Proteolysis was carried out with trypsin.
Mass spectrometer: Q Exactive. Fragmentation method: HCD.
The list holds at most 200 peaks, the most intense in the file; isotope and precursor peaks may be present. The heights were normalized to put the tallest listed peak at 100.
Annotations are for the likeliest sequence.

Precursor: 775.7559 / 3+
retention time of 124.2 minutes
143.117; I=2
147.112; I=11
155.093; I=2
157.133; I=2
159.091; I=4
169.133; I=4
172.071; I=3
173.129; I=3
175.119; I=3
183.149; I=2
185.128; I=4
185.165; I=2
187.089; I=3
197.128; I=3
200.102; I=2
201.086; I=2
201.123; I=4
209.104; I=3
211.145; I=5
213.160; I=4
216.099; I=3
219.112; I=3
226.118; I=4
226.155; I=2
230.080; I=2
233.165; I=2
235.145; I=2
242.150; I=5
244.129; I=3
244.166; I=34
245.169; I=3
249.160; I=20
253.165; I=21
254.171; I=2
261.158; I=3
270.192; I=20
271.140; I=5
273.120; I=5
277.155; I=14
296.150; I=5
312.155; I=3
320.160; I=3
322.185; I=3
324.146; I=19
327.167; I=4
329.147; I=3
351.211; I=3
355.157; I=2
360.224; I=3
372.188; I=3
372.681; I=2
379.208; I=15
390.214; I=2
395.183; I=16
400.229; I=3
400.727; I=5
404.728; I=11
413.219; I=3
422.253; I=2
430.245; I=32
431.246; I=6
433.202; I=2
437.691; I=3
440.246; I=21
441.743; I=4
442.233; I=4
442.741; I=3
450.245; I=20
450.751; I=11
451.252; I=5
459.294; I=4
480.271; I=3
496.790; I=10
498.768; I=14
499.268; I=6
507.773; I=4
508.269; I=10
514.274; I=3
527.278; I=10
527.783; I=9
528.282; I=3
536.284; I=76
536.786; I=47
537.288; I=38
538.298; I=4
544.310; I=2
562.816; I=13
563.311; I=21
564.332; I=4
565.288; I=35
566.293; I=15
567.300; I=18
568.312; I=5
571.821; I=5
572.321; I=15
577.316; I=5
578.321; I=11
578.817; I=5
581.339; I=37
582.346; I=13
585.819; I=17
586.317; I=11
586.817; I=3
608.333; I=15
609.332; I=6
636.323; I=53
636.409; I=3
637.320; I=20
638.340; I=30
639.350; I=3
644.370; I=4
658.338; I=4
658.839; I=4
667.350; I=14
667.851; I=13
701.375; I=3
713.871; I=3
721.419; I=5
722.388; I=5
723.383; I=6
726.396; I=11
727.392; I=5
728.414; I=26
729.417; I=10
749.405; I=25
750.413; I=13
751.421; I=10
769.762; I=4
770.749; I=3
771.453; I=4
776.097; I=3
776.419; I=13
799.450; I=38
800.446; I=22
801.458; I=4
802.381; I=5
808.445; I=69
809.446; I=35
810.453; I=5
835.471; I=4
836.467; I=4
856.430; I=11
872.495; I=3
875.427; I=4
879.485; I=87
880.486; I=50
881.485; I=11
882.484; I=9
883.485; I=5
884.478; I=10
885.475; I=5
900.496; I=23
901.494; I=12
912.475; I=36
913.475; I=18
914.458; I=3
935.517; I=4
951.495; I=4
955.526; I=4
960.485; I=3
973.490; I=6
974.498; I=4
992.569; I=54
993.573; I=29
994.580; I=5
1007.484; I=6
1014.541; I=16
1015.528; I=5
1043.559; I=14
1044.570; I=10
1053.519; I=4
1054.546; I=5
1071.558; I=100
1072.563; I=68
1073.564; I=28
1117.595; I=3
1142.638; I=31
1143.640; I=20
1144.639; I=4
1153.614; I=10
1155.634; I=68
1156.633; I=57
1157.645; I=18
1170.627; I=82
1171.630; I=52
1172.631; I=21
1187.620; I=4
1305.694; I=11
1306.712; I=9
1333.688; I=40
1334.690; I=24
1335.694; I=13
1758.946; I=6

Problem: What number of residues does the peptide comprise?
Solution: The peptide is 21 residues long.

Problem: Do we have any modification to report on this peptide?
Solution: None to report.

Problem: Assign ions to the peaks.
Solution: 1071.558 b10, 879.485 y8, 1170.627 b11, 536.284 b10²⁺, 808.445 y7, 1072.563 b10+i, 1155.634 y10, 1156.633 y10+i, 992.569 y9, 1171.630 b11+i, 880.486 y8+i, 536.786 b10²⁺+i, 1333.688 b12, 799.450 b7, 537.288 b10²⁺+2i, 581.339 b5, 809.446 y7+i, 244.166 y2, 430.245 y3, 1142.638 a11, 638.340 y5, 993.573 y9+i, 1073.564 b10+2i, 728.414 b6, 1334.690 b12+i, 900.496 b8, 253.165 b2-NH3, 1172.631 b11+2i, 440.246 y8²⁺, 1143.640 a11+i, 249.160 int(YL-CO), 270.192 b2, 324.146 int(HW), 1157.645 y10+2i, 567.300 y4, 585.819 b11²⁺, 1014.541 b9, 395.183 int(AHW), 379.208 int(GLAH), 277.155 int(YL), 1043.559 a10, 667.350 b12²⁺, 498.768 b9-H2O²⁺, 582.346 b5+i, 1335.694 b12+2i, 667.851 b12²⁺+i, 901.494 b8+i, 1305.694 a12, 578.321 y10²⁺, 586.317 b11²⁺+i, 881.485 y8+2i, 404.728 y7²⁺, 147.112 y1, 729.417 b6+i, 496.790 y9²⁺, 1153.614 b11-NH3, 527.278 b10-H2O²⁺, 508.269 int(LAHW), 1044.570 a10+i, 882.484 y8+3i, 527.783 b10-H2O²⁺+i, 431.246 y3+i, 1758.946 b17, 499.268 b9-H2O²⁺+i, 296.150 int(HW-CO), 273.120 int(TNG), 994.580 y9+2i, 271.140 int(NGV), 242.150 int(LAG), 578.817 y10²⁺+i, 810.453 y7+2i, 1054.546 b10-NH3, 169.133 int(PV-CO), 159.091 imm(W), 441.743 b8-H2O²⁺, 1144.639 a11+2i, 658.839 b12-NH3²⁺, 442.233 b8-NH3²⁺, 769.762 precursor-H2O³⁺, 507.773 b9²⁺, 185.128 int(LA), 771.453 a7, 658.338 b12-H2O²⁺, 216.099 int(TN), 872.495 a8, 413.219 y3-NH3, 400.229 b7²⁺, 175.119 b3-H2O²⁺, 586.817 b11²⁺+2i, 528.282 b10-H2O²⁺+2i, 312.155 int(PVD), 372.188 int(TNGV), 172.071 int(NG), 209.104 int(AH), 197.128 int(PV), 219.112 int(FA), 245.169 y2+i, 320.160 int(FAT), 157.133 int(LA-CO), 226.155 y2-H2O, 254.171 b2-NH3+i

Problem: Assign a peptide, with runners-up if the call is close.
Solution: LRPVDFATNGVYLAGLAHWPK
Probability: 0.99